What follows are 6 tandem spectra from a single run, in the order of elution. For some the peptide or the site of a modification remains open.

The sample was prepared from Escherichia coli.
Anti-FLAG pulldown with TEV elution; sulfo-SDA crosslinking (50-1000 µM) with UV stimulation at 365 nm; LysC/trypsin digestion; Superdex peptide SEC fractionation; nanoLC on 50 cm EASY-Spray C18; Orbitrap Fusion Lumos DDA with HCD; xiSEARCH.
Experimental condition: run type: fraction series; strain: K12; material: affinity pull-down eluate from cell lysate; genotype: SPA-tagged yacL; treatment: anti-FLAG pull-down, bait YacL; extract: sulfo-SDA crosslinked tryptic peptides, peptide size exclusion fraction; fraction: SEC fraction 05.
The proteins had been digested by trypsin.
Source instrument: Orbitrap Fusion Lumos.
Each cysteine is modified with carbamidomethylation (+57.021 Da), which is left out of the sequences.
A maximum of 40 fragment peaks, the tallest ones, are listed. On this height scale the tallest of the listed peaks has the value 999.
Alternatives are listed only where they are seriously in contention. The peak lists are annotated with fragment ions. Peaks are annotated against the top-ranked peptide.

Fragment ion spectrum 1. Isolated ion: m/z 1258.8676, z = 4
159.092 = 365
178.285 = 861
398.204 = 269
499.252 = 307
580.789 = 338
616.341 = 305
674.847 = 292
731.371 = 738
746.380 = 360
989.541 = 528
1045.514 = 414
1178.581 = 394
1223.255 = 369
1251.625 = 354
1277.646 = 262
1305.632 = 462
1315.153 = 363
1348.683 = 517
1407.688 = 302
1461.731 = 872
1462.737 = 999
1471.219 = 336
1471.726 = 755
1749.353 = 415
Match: no reliable match

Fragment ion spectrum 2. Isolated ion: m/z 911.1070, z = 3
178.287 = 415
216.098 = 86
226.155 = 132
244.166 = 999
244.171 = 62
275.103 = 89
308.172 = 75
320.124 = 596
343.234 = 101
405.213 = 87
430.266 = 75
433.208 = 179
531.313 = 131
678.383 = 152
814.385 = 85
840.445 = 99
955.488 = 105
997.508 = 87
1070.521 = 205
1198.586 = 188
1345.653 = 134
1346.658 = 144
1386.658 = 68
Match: no reliable match

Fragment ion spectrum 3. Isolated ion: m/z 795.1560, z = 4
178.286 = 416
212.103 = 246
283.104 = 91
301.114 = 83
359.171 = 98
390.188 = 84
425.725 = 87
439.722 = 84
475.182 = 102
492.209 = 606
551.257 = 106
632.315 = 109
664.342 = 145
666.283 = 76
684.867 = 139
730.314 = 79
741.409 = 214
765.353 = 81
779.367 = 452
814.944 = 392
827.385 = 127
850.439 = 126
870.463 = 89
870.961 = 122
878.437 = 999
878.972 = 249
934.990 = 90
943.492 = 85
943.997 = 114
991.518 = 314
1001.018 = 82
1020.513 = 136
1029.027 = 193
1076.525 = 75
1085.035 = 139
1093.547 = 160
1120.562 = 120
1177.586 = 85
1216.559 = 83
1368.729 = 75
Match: none found

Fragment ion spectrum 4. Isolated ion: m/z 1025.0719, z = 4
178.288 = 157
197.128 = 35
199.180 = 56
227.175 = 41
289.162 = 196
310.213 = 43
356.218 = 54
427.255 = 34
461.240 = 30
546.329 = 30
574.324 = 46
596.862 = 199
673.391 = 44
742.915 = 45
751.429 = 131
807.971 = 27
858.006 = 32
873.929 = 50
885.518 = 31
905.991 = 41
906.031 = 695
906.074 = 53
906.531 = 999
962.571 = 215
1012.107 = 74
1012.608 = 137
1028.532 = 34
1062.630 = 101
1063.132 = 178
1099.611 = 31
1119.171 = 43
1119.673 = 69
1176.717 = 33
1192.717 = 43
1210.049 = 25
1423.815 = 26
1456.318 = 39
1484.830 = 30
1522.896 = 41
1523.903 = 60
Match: unassigned

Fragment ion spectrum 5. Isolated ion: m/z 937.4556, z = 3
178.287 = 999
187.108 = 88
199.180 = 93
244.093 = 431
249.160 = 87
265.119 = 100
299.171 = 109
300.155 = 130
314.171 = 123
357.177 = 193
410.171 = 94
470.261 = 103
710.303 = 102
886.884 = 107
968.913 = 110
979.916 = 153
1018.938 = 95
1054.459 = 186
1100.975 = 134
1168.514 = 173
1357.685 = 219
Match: unidentified

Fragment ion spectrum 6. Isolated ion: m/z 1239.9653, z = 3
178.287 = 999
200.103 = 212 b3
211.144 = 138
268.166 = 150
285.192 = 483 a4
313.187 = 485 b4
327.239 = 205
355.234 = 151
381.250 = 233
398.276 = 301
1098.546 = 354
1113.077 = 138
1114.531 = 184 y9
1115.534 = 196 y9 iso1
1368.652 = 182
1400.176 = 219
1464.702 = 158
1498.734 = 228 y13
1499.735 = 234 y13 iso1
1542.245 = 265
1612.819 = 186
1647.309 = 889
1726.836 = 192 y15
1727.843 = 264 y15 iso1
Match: AAGLLPLGVEGENSADWIVVDLGDVIVHVMQEESR (0.60)